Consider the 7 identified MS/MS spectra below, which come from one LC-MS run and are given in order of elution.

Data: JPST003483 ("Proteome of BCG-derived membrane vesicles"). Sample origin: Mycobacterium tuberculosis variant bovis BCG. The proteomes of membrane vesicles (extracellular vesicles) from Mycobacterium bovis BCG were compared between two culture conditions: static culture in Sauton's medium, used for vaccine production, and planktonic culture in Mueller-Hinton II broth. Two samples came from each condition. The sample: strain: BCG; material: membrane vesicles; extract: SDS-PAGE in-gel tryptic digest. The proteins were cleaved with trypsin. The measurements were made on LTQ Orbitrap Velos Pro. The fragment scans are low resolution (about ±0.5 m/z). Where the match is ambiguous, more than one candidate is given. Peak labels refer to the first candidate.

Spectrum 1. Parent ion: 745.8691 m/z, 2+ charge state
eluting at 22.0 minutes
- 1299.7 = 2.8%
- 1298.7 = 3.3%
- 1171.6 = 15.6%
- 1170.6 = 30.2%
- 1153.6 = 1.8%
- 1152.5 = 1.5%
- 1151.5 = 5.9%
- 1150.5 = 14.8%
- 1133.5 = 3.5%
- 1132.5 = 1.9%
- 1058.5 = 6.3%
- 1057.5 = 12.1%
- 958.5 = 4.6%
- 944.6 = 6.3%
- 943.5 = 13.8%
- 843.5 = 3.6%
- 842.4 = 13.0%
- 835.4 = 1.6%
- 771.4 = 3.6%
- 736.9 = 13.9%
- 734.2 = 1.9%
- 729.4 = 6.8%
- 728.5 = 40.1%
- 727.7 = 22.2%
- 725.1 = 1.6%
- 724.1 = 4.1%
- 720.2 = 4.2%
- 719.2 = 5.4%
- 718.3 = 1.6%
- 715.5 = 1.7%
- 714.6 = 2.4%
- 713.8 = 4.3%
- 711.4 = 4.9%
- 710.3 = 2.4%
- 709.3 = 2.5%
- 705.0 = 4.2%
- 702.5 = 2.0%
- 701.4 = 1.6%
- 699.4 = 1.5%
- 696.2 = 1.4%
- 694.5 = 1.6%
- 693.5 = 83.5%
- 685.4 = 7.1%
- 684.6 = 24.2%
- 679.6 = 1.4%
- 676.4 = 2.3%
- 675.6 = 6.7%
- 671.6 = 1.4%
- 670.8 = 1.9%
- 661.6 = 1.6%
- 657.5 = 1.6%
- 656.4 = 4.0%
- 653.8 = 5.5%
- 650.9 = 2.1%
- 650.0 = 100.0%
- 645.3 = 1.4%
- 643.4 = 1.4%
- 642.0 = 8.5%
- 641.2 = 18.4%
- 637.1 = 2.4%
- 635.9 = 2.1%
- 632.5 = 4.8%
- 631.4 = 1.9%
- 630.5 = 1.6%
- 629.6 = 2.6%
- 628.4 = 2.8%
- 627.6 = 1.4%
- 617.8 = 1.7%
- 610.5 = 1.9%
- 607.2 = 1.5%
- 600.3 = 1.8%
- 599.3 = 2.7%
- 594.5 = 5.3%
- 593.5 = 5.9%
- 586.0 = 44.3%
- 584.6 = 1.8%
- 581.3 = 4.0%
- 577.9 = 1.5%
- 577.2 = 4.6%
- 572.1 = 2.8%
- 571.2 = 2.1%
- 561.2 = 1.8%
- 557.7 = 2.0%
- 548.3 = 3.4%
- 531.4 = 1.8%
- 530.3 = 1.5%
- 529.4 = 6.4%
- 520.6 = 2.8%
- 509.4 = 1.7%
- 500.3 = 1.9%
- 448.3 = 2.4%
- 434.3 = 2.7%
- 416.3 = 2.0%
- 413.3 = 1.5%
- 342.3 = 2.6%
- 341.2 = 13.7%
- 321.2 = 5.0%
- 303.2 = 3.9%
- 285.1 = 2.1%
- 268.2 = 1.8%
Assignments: y3 at 321.2; y4 at 434.3; y5 at 548.3; y11 at 1150.5; y12(2+) at 653.8; b3 at 341.2; b6 at 656.4; b7 at 771.4; b8 at 842.4; b9 at 943.5; b10 at 1057.5; b11 at 1170.6; b11(2+) at 586.0; b12 at 1298.7; b12(2+) at 650.0; b13(2+) at 693.5; y3-18 at 303.2; y11-17 at 1133.5; a6 at 628.4; prec-18(2+) at 736.9; b6 13C at 657.5; b8 13C at 843.5; b9 13C at 944.6; b10 13C at 1058.5; y11 13C at 1151.5; b11 13C at 1171.6; b12 13C at 1299.7
Proposed peptides:
1. ALRPAM(ox)DATNLQSS	99%
Molecular formula: C60H103N19O23S; Error: +2.8 ppm; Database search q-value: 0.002; Neutral mass: 1489.724 Da; Residues the ladder does not order: A1-L2, P4-M6

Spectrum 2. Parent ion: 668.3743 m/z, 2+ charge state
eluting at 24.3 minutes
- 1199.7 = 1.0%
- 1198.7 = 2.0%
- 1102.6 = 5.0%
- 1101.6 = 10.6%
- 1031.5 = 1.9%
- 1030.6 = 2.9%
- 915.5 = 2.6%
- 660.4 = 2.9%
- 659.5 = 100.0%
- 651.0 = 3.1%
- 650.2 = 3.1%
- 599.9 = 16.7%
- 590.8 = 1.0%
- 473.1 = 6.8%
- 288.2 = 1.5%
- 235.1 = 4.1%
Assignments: y8 at 915.5; y9 at 1030.6; y10 at 1101.6; y11 at 1198.7; y11(2+) at 599.9; b2 at 235.1; b6 at 650.2; b3-18 at 288.2; prec-18(2+) at 659.5; y9 13C at 1031.5; y10 13C at 1102.6; y11 13C at 1199.7
Proposed peptides:
1. HPADTQTVLVVR	90%
Molecular formula: C58H98N18O18; Error: +2.5 ppm; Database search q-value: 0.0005; Taxon: Mycobacterium tuberculosis; Neutral mass: 1334.734 Da; Residues the ladder does not order: T5-Q6, T7-R12

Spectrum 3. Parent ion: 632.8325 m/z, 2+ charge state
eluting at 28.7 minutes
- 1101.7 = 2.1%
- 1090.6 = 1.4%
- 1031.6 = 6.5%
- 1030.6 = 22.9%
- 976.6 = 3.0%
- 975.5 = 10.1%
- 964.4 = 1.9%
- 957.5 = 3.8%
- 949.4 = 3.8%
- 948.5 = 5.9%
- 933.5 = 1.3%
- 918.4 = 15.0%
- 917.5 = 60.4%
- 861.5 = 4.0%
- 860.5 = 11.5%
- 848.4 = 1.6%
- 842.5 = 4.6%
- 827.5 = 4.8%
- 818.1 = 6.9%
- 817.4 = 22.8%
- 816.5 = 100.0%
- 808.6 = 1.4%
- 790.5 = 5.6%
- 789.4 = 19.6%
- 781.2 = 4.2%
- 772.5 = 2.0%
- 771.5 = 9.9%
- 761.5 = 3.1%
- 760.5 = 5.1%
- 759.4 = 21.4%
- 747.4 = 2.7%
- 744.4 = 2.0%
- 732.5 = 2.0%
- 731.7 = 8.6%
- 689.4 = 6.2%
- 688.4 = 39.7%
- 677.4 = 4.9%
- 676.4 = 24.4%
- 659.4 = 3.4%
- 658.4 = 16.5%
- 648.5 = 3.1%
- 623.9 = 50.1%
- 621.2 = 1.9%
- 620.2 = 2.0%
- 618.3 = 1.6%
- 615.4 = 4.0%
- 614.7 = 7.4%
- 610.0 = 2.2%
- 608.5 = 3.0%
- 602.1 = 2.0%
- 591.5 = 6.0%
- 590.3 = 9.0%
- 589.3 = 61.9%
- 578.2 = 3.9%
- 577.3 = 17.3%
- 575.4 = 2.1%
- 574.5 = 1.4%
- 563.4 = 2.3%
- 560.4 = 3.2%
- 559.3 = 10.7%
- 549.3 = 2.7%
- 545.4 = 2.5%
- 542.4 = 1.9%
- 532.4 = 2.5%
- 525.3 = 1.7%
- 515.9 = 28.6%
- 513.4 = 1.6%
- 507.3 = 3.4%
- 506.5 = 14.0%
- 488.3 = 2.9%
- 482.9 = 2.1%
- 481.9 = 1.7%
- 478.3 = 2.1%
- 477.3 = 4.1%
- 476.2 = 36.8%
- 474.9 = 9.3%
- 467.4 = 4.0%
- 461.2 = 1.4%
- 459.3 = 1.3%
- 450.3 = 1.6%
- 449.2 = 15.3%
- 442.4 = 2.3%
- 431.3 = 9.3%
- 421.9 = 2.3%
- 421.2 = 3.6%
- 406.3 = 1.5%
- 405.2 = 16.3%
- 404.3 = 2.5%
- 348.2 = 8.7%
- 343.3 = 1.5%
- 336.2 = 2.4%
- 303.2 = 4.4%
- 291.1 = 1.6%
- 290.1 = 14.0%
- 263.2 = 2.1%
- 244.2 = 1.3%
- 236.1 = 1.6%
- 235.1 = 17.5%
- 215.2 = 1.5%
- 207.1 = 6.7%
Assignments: y2 at 290.1; y3 at 405.2; y4 at 476.2; y5 at 589.3; y6 at 688.4; y7 at 759.4; y8 at 816.5; y9 at 917.5; y10 at 1030.6; y10(2+) at 515.9; y11 at 1101.7; b2 at 235.1; b3 at 348.2; b4 at 449.2; b6 at 577.3; b7 at 676.4; b8 at 789.4; b9 at 860.5; b10 at 975.5; b11 at 1090.6; b4-18 at 431.3; b5-18 at 488.3; b6-18 at 559.3; b7-18 at 658.4; b8-18 at 771.5; b9-18 at 842.5; b10-18 at 957.5; a2 at 207.1; a4 at 421.2; a6 at 549.3; prec-18(2+) at 623.9; y3 13C at 406.3; b4 13C at 450.3; y4 13C at 477.3; b6-18 13C at 560.4; b6 13C at 578.2; y5 13C at 590.3; b7-18 13C at 659.4; b7 13C at 677.4; y6 13C at 689.4; y7 13C at 760.5; b8-18 13C at 772.5; b8 13C at 790.5; y8 13C at 817.4; b9 13C at 861.5; y9 13C at 918.4; b10 13C at 976.6; y10 13C at 1031.6
Proposed peptides:
1. YALTGAVIADDR	99%
Molecular formula: C55H89N15O19; Error: +3.6 ppm; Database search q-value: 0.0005; Neutral mass: 1263.650 Da; Residues the ladder does not order: none

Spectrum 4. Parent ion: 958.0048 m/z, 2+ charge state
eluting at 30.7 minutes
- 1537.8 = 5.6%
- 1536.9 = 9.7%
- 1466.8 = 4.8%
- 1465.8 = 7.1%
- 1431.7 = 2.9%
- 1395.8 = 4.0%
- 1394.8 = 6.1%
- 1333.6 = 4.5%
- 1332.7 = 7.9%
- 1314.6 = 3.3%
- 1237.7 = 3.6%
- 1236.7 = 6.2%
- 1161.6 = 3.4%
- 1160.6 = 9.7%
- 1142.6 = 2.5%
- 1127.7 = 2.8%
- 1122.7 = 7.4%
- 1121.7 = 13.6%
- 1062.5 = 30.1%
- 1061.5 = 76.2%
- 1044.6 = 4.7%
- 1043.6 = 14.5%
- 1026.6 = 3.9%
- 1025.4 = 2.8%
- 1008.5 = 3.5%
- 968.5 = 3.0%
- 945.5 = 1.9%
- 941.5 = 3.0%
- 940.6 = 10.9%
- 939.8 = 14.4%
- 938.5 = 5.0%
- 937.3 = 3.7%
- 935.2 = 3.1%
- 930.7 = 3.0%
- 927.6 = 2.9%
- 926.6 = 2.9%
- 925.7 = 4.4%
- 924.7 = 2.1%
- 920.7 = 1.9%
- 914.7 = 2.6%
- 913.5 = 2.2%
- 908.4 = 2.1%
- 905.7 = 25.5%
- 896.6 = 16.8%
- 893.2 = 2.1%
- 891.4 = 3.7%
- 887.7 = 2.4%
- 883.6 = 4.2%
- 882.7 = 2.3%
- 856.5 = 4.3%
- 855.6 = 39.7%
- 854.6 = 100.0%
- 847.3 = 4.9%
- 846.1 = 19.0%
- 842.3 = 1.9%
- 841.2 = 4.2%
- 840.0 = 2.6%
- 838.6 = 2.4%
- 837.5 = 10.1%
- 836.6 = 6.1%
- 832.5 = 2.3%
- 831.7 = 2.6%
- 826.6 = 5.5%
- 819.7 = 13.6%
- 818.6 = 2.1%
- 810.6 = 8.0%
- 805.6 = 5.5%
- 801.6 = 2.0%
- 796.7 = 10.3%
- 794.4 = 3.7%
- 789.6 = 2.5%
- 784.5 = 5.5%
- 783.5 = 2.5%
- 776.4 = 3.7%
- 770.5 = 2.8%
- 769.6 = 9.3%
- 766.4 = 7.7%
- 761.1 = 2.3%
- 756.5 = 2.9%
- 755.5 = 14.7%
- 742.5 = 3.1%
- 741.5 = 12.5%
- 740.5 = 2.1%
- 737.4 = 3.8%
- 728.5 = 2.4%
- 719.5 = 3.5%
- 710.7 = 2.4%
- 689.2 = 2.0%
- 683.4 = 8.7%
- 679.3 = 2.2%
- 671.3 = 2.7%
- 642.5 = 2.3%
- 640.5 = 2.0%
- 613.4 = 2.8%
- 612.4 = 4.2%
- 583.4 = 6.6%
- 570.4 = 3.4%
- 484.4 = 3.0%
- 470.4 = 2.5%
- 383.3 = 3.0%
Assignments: y8 at 679.3; y9 at 794.4; y12 at 1061.5; y13 at 1160.6; y15 at 1332.7; y16 at 1431.7; b4 at 484.4; b5 at 583.4; b6 at 640.5; b7 at 755.5; b8 at 854.6; b11 at 1121.7; b12 at 1236.7; b14 at 1394.8; b15 at 1465.8; b16 at 1536.9; b17(2+) at 819.7; b19(2+) at 905.7; y9-18 at 776.4; y12-18 at 1043.6; y13-18 at 1142.6; b7-18 at 737.4; b8-18 at 836.6; b8-17 at 837.5; b18-18(2+) at 846.1; b19-18(2+) at 896.6; a6 at 612.4; a8 at 826.6; b7 13C at 756.5; b8-17 13C at 838.6; b8 13C at 855.6; y12-18 13C at 1044.6; y12 13C at 1062.5; b11 13C at 1122.7; y13 13C at 1161.6; b12 13C at 1237.7; y15 13C at 1333.6; b14 13C at 1395.8; b15 13C at 1466.8; b16 13C at 1537.8
Proposed peptides:
1. IKEIVGDVPGIDSAAATATS	99%
Molecular formula: C82H139N21O31; Error: +0.2 ppm; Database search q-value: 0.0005; Neutral mass: 1913.995 Da; Residues the ladder does not order: I1-I4, P9-I11, S13-A14, A18-T19

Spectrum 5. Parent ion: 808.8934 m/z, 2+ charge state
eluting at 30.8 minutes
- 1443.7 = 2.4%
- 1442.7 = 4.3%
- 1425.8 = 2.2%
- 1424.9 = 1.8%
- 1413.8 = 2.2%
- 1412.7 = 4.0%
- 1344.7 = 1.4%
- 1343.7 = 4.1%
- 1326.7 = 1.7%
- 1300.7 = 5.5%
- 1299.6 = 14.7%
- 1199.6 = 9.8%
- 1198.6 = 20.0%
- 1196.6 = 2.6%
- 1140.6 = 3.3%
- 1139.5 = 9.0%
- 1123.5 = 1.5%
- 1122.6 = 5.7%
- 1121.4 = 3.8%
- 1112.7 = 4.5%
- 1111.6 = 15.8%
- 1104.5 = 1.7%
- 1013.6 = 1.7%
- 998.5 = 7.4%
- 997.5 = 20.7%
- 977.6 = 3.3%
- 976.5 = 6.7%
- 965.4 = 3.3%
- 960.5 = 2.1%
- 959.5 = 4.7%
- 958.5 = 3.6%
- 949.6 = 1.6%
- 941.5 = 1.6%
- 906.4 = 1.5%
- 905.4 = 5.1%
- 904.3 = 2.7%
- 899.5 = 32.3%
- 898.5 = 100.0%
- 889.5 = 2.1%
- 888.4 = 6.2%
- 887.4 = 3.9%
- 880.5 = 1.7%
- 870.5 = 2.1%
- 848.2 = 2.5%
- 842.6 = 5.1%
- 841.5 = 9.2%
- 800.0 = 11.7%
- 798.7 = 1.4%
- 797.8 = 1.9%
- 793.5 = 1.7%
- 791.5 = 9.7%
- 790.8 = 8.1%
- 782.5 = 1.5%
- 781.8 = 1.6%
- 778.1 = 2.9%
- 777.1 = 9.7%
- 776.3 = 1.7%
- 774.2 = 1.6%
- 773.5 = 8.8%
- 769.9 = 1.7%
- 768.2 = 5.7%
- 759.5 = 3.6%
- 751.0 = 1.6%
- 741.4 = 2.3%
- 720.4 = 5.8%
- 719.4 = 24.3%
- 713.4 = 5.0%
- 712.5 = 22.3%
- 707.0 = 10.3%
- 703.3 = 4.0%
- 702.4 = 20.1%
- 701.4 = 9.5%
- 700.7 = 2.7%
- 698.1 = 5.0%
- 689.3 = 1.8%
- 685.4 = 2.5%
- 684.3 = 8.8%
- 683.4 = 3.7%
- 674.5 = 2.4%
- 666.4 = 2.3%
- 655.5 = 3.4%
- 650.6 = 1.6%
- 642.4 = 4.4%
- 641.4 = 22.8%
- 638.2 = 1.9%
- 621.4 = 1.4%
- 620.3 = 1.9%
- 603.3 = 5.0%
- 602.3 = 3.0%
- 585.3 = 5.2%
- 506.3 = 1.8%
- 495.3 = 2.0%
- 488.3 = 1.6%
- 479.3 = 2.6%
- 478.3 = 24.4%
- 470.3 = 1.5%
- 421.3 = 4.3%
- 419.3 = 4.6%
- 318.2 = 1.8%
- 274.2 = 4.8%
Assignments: y2 at 274.2; y3 at 421.3; y4 at 478.3; y5 at 641.4; y6 at 712.5; y7 at 841.5; y8 at 898.5; y9 at 997.5; y10 at 1111.6; y11 at 1198.6; y12 at 1299.6; y13 at 1412.7; y13(2+) at 707.0; b4 at 419.3; b7 at 719.4; b9 at 905.4; b10 at 976.5; b11 at 1139.5; b12 at 1196.6; b13 at 1343.7; b14 at 1442.7; b6-18 at 602.3; b6-17 at 603.3; b7-18 at 701.4; b7-17 at 702.4; b8-17 at 759.5; b9-18 at 887.4; b9-17 at 888.4; b10-18 at 958.5; b10-17 at 959.5; b11-17 at 1122.6; prec-18(2+) at 800.0; y4 13C at 479.3; y5 13C at 642.4; b7-17 13C at 703.3; y6 13C at 713.4; b7 13C at 720.4; y7 13C at 842.6; b9-17 13C at 889.5; y8 13C at 899.5; b9 13C at 906.4; b10-17 13C at 960.5; b10 13C at 977.6; y9 13C at 998.5; y10 13C at 1112.7; b11-17 13C at 1123.5; b11 13C at 1140.6; y11 13C at 1199.6; y12 13C at 1300.7; b13 13C at 1344.7; y13 13C at 1413.8; b14 13C at 1443.7
Proposed peptides:
1. GM(ox)LTSNVGEAYGFVR	99%
Molecular formula: C70H109N19O23S; Error: +3.6 ppm; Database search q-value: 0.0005; Taxon: Mycobacterium tuberculosis; Neutral mass: 1615.772 Da; Residues the ladder does not order: G1-M2

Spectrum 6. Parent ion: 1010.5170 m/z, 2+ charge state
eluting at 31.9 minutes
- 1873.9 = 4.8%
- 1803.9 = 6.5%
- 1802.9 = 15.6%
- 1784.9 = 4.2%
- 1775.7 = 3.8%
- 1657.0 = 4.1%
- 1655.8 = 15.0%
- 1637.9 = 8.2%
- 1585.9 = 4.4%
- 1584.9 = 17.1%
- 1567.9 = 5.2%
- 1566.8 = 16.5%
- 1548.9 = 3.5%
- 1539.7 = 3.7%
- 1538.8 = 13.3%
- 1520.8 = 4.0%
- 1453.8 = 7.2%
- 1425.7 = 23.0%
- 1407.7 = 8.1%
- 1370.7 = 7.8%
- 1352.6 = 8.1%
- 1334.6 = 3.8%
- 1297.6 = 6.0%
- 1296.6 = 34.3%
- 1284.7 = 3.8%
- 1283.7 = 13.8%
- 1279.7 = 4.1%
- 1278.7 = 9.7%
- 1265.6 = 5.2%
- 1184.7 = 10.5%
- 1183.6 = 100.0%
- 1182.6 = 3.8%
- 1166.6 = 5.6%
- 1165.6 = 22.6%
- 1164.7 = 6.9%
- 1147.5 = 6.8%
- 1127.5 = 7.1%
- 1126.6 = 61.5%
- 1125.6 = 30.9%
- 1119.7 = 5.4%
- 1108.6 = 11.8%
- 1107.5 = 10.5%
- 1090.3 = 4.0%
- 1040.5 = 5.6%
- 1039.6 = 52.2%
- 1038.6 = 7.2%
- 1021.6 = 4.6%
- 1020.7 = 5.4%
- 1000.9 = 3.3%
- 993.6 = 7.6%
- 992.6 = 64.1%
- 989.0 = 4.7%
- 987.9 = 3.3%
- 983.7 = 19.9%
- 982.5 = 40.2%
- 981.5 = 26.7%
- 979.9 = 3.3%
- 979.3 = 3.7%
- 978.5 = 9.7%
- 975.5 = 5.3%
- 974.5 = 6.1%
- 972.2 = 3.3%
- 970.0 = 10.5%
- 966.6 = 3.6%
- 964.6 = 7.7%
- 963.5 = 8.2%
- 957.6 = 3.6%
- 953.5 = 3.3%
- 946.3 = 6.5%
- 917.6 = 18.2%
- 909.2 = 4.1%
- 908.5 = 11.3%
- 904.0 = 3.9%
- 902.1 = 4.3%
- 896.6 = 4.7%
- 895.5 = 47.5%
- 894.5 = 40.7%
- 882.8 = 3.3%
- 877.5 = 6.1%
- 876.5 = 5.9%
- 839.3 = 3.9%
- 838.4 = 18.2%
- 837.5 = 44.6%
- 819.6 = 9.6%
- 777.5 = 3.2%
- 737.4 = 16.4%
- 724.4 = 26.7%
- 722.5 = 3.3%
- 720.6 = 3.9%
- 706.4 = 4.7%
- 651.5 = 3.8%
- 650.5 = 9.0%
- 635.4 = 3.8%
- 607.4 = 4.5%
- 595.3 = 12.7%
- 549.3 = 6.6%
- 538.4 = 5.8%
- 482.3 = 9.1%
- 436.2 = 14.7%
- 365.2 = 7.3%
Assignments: y4 at 436.2; y5 at 549.3; y6 at 650.5; y7 at 737.4; y8 at 838.4; y9 at 895.5; y10 at 982.5; y11 at 1039.6; y12 at 1126.6; y13 at 1183.6; y14 at 1296.6; y15 at 1425.7; y16 at 1538.8; y17 at 1637.9; y19(2+) at 917.6; b5 at 482.3; b6 at 595.3; b7 at 724.4; b8 at 837.5; b9 at 894.5; b10 at 981.5; b11 at 1038.6; b12 at 1125.6; b13 at 1182.6; b14 at 1283.7; b15 at 1370.7; b17 at 1584.9; b18 at 1655.8; b19 at 1802.9; b20 at 1873.9; y13-18 at 1165.6; y14-18 at 1278.7; y15-18 at 1407.7; y16-18 at 1520.8; y19-18(2+) at 908.5; b7-18 at 706.4; b9-18 at 876.5; b10-18 at 963.5; b12-18 at 1107.5; b13-18 at 1164.7; b14-18 at 1265.6; b15-18 at 1352.6; b16-18 at 1453.8; b17-18 at 1566.8; b19-18 at 1784.9; b8-18 or y17(2+) at 819.6; y6 13C at 651.5; y8 13C at 839.3; y9 13C at 896.6; y11 13C at 1040.5; y12 13C at 1127.5; y13 13C at 1184.7; b14 13C at 1284.7; y14 13C at 1297.6; y16 13C at 1539.7; b17-18 13C at 1567.9; b17 13C at 1585.9; b18 13C at 1657.0; b19 13C at 1803.9
Proposed peptides:
1. DAPVVLEIGSGSGTSTLAM(ox)AK	99%
Molecular formula: C85H146N22O32S; Error: +0.0 ppm; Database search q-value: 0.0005; Taxon: Mycobacterium tuberculosis; Neutral mass: 2019.019 Da; Residues the ladder does not order: D1-A2, P3-V4

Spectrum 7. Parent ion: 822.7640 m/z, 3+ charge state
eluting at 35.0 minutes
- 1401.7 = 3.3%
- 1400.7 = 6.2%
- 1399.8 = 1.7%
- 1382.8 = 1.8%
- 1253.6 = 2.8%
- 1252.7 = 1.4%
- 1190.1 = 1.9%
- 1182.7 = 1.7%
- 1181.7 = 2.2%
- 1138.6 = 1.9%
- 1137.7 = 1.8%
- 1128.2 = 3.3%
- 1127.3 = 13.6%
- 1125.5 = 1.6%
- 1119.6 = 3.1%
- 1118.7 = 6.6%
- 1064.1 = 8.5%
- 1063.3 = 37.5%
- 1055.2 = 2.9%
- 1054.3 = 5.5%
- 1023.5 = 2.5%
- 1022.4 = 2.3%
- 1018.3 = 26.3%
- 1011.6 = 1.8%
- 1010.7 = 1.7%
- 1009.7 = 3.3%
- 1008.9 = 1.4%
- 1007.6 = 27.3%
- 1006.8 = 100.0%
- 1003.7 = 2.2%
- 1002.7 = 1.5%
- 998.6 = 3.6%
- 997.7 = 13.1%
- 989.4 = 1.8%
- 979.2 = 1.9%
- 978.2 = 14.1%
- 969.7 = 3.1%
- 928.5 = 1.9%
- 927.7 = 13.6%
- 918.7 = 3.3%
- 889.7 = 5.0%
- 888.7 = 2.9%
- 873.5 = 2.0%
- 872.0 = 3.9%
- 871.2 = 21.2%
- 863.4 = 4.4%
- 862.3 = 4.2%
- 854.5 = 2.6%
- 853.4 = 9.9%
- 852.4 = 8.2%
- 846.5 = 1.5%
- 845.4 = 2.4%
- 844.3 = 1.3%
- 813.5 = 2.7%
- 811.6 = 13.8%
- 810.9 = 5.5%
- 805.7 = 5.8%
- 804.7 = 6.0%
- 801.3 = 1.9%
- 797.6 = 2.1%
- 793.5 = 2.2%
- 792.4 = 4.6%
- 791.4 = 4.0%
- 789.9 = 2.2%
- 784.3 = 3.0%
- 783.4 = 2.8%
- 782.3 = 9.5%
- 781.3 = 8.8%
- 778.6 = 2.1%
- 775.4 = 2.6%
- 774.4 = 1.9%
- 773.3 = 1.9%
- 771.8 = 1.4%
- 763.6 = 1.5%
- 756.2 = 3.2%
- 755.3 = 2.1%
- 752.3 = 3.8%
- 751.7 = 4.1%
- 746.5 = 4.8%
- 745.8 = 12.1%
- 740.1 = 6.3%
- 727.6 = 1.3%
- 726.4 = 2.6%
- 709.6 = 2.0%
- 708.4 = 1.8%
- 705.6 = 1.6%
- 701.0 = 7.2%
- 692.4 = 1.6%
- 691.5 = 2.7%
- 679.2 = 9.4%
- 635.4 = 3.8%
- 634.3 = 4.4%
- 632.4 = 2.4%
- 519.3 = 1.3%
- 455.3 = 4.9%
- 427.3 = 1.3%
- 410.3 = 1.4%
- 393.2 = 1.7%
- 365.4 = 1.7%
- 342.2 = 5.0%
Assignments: y11 at 1181.7; y17(2+) at 927.7; y18(2+) at 978.2; y19(2+) at 1006.8; y20(2+) at 1063.3; y21(2+) at 1127.3; b3 at 342.2; b4 at 455.3; b13(2+) at 679.2; y15-18(2+) at 811.6; y19-18(2+) at 997.7; y21-18(3+) at 745.8; y16(2+) or b17(2+) at 871.2; y11 13C at 1182.7
Proposed peptides:
1. VNQIGTLTETLDAVTLAHHGGYR	99%
Molecular formula: C107H172N32O35; Error: +1.6 ppm; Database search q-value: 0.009; Taxon: Mycobacterium tuberculosis; Neutral mass: 2465.270 Da; Residues the ladder does not order: V1-N2, L7-D12, V14-R23